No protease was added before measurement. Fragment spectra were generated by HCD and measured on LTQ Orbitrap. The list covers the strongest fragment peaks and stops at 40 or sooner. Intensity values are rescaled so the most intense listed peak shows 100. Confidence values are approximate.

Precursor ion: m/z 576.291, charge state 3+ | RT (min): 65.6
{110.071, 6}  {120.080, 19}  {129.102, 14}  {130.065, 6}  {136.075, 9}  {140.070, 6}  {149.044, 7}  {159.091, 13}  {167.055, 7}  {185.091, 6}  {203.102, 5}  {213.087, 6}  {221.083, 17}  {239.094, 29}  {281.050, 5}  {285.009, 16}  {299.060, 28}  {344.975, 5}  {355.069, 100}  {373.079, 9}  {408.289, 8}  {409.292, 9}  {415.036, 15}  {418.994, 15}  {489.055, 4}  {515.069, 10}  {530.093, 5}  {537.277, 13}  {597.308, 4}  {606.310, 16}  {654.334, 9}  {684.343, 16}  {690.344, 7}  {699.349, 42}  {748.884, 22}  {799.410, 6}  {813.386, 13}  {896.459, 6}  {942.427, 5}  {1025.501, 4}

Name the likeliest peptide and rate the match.
ETVWRLEEFGRFAS
Chance of being right: 99%
Competing matches: nothing close

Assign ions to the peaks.
120.080 = immonium F; 159.091 = immonium W; 203.102 = a2; 213.087 = b2-H2O; 537.277 = y5; 597.308 = y10-H2O 2+; 606.310 = y10 2+; 654.334 = b5-H2O; 684.343 = y6; 690.344 = y11-H2O 2+; 699.349 = y11 2+; 748.884 = y12 2+; 799.410 = y13 2+; 813.386 = y7; 896.459 = b7-H2O; 942.427 = y8; 1025.501 = b8-H2O

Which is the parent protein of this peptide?
HLA class II histocompatibility antigen, DR alpha chain (HLA-DRA, P01903), residues 65 to 78.